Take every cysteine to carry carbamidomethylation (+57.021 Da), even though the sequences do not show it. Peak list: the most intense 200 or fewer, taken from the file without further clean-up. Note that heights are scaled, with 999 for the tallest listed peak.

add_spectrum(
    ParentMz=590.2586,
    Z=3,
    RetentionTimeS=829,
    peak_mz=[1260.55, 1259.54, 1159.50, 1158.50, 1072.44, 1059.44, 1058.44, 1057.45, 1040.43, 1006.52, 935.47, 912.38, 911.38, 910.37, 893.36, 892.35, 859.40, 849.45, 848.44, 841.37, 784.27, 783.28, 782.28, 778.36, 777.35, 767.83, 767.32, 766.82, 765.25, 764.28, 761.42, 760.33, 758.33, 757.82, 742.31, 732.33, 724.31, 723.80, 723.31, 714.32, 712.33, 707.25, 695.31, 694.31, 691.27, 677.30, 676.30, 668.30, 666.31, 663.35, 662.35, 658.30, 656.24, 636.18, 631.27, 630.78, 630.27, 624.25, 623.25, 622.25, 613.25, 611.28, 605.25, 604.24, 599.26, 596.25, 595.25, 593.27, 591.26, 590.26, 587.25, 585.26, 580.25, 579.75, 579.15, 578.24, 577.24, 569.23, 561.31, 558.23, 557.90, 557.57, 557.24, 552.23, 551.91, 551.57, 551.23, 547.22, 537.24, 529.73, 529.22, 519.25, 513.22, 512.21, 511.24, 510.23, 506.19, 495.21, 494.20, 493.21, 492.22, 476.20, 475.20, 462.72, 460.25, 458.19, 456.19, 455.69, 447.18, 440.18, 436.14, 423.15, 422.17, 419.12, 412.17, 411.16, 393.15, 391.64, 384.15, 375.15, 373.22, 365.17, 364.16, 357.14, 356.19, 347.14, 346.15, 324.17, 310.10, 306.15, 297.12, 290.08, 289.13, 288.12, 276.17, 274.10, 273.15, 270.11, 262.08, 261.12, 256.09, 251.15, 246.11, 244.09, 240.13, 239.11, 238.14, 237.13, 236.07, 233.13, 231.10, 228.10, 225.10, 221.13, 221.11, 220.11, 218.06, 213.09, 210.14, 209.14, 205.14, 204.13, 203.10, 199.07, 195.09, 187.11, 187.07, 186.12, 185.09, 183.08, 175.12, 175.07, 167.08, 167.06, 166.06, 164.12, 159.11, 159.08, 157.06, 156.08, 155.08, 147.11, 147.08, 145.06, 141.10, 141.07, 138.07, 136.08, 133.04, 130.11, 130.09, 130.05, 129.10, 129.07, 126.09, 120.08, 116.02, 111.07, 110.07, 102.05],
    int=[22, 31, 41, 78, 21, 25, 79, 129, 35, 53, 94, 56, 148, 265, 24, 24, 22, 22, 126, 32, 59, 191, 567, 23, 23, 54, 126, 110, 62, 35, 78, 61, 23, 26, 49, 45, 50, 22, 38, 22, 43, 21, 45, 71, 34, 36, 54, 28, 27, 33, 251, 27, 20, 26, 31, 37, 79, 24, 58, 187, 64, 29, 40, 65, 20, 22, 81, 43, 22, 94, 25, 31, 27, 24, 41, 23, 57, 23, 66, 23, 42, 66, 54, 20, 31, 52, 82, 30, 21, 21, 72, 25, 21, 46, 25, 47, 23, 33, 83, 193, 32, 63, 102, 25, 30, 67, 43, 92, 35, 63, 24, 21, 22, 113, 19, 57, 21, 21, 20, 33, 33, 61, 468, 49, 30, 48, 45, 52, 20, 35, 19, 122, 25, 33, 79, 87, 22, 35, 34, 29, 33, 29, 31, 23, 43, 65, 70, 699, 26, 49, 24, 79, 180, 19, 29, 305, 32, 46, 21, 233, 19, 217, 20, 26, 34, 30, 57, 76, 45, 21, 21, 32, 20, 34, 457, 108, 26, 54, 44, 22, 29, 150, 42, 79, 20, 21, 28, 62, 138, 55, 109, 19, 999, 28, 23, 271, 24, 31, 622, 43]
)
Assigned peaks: 147.11: y1, 204.13: y2, 364.16: y3, 493.21: y4, 622.25: y5, 782.28: y6, 391.64: y6^2, 910.37: y7, 455.69: y7^2, 1057.45: y8, 529.22: y8^2, 1158.50: y9, 579.75: y9^2, 1259.54: y10, 630.27: y10^2, 723.31: y12^2, 766.82: y13^2, 557.24: y14^3, 237.13: b2, 324.17: b3, 510.23: b5, 611.28: b6, 712.33: b7, 859.40: b8, 129.10: y1-H2O, 130.09: y1-NH3, 186.12: y2-H2O, 187.11: y2-NH3, 346.15: y3-H2O, 347.14: y3-NH3, 475.20: y4-H2O, 604.24: y5-H2O, 764.28: y6-H2O, 765.25: y6-NH3, 757.82: y13-H2O^2, 306.15: b3-H2O, 492.22: b5-H2O, 593.27: b6-H2O, 694.31: b7-H2O, 209.14: a2, 145.06: SG internal, 159.08: GE-CO internal, 185.09: TT-H2O internal, 187.07: GE internal, 203.10: TT internal, 213.09: ET-H2O internal, 218.06: CG internal, 225.10: HS internal, 231.10: ET internal, 256.09: SGE-H2O internal, 262.08: CE-CO internal, 270.11: GET-H2O internal, 274.10: SGE internal, 276.17: FK internal, 288.12: GET internal, 290.08: CE internal, 375.15: SGET internal, 411.16: HSGE internal, 419.12: CEE internal, 547.22: KCEE internal, 579.15: CEEC internal, 102.05: imm(E), 110.07: imm(H), 120.08: imm(F), 133.04: imm(C(cam)), 111.07: imm(H) iso1, 130.11: y1-H2O iso1, 205.14: y2 iso1, 210.14: a2 iso1, 238.14: b2 iso1, 365.17: y3 iso1, 456.19: y7^2 iso1, 476.20: y4-H2O iso1, 511.24: b5 iso1, 557.57: y14^3 iso1, 557.90: y14^3 iso2, 580.25: y9^2 iso1, 623.25: y5 iso1, 630.78: y10^2 iso1, 631.27: y10^2 iso2, 723.80: y12^2 iso1, 758.33: y13-H2O^2 iso1, 767.32: y13^2 iso1, 767.83: y13^2 iso2, 783.28: y6 iso1, 911.38: y7 iso1, 912.38: y7 iso2, 1058.44: y8 iso1, 1059.44: y8 iso2, 1159.50: y9 iso1, 1260.55: y10 iso1
Candidate peptides:
* VHSGETTFKCEECGK (confidence 99%)
PTMs: only the fixed ones; Molecular formula: C72H113N21O27S2; Monoisotopic mass: 1767.7556 Da; Precursor error: -0.9 ppm; Bond coverage: 13 of 14

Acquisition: Experimental condition: run type: standard. Method used for fragmentation: HCD. No biological sample was used; the peptides were synthesised.